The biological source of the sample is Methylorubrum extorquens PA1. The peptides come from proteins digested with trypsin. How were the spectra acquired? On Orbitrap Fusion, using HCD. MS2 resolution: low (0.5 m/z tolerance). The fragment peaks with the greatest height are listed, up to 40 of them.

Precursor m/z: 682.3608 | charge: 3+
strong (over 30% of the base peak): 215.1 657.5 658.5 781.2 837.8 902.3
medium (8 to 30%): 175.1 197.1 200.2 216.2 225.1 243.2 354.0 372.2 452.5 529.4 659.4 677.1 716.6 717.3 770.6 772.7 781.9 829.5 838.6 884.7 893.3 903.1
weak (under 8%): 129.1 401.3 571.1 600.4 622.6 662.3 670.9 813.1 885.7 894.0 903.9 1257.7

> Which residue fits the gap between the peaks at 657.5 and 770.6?
The difference is 113.1, which corresponds to leucine or isoleucine (L/I), residue mass 113.1.

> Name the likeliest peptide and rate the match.
EIELEDRFENLGAQLLR 0.99

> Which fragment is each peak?
175.1 [y1], 215.1 [a2], 225.1 [b2-H2O], 243.2 [b2], 372.2 [b3], 401.3 [y3], 529.4 [y4], 600.4 [y5], 657.5 [y6], 716.6 [y12²⁺], 770.6 [y7], 781.2 [y13²⁺], 837.8 [y14²⁺], 884.7 [y8], 885.7 [y8 M+1], 893.3 [y15-H2O²⁺], 902.3 [y15²⁺], 1257.7 [b10-H2O]

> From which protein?
Chaperonin GroEL (groL, A0AAX3WAC8), residues 59 to 75.

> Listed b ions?
b2 and b3.

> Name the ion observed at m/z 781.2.
m/z 781.2 represents y13²⁺, namely the last 13 residues (EDRFENLGAQLLR), charge 2+.